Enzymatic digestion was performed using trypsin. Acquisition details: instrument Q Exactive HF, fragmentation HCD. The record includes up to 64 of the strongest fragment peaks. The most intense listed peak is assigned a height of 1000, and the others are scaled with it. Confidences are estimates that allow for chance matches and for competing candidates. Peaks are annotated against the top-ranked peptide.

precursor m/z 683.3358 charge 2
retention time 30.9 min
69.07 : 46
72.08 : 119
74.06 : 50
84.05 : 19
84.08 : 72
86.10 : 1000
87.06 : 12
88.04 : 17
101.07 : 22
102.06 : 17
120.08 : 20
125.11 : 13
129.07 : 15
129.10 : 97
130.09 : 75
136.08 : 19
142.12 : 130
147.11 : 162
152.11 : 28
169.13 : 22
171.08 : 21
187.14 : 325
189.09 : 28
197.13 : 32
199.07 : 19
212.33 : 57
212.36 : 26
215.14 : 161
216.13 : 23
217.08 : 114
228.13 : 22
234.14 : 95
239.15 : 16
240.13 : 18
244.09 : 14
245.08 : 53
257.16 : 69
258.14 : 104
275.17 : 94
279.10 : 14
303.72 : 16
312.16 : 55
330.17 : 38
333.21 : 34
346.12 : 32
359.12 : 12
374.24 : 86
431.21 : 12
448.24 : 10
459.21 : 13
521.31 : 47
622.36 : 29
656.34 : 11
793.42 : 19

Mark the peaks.
86.10 imm L/I
187.14 a2
147.11 y1
215.14 b2
72.08 imm V
217.08 int(TD)
258.14 y2-NH3
129.10 y1-H2O
275.17 y2
374.24 y3
130.09 y1-NH3
84.08 imm K-NH3
257.16 y2-H2O
312.16 b3-H2O
245.08 int(DE)
74.06 imm T
521.31 y4
330.17 b3
346.12 int(TDE)
197.13 b2-H2O
622.36 y5
189.09 int(TD-CO)
101.07 imm Q
228.13 int(VQ)
120.08 imm F
84.05 imm E-H2O
793.42 y7
199.07 int(TD-H2O)
102.06 imm E
88.04 imm D
244.09 int(EN)
459.21 b4
431.21 a4
359.12 int(DEN)
87.06 imm N

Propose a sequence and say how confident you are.
ITDENGNTFVQK
Posterior probability: 99%
Next best: none

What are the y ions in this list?
y1, y2, y3, y4, y5 and y7.

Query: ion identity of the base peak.
For m/z 86.10, the assignment is imm L/I: the immonium ion of leucine or isoleucine.